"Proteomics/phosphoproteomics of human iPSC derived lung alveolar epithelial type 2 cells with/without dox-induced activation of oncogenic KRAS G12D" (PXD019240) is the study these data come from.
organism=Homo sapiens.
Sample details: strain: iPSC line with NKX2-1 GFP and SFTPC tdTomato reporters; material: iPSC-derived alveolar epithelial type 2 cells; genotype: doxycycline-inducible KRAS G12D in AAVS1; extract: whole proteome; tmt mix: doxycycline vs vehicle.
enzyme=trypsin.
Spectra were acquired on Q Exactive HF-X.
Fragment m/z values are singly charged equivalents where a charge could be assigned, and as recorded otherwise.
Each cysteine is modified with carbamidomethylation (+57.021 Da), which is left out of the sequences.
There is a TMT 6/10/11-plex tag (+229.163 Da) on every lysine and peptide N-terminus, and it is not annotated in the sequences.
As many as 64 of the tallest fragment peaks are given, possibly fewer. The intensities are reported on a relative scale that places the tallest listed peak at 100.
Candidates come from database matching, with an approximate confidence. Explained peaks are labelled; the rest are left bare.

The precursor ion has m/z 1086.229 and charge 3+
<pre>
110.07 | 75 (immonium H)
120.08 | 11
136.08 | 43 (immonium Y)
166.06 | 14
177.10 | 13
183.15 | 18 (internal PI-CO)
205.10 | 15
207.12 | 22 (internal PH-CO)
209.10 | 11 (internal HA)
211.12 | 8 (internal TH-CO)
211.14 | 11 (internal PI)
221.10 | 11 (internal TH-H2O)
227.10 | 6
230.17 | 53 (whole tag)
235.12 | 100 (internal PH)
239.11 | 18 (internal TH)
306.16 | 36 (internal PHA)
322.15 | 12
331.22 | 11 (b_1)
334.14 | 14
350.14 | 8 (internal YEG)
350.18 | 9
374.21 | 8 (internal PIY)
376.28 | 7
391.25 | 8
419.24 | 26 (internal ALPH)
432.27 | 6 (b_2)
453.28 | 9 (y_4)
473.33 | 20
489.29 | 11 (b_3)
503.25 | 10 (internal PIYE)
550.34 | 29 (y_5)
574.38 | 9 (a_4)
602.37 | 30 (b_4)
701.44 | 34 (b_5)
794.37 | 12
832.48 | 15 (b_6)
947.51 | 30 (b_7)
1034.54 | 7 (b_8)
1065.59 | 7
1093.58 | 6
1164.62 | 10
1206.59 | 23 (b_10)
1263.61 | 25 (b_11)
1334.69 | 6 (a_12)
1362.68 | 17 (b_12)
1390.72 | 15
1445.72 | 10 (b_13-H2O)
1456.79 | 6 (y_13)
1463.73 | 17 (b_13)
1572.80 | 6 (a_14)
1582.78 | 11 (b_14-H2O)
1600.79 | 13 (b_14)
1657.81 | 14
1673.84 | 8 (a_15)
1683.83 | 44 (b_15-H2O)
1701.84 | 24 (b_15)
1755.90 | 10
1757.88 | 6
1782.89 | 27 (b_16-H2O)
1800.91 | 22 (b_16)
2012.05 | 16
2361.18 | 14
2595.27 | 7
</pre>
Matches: {"TTGIVMDSGDGVTHTVPIYEGYALPHAIL": "very high, 99%"}
Mods: only the fixed ones
Calculated mass: 3255.6689 Da
Matched intensity: 79%
Bonds covered: 17 of 28
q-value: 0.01
Observed mass: 3255.665 Da
Specificity: one end was not made by the enzyme